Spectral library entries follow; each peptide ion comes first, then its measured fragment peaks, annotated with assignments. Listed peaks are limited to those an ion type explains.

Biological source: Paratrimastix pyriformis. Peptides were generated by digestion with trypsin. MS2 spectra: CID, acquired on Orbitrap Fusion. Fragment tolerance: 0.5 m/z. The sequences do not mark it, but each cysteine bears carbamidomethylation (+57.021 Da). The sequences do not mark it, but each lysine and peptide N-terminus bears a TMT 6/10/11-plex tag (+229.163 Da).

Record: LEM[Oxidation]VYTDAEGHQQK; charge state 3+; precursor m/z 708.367
376.34; 37 = y1
385.43; 40 = y4++
413.83; 41 = y5++
504.35; 77 = y2
505.51; 30 = y2 iso1
514.04; 100 = y7++
632.39; 92 = y3
633.34; 42 = y3 iso1
746.61; 38 = b11++
810.75; 64 = b12++
1097.66; 37 = b7
1098.64; 17 = b7 iso1
1297.77; 22 = b9
1298.72; 18 = b9 iso1
1354.74; 21 = b10
1355.85; 15 = b10 iso1
Assignment confidence: 99%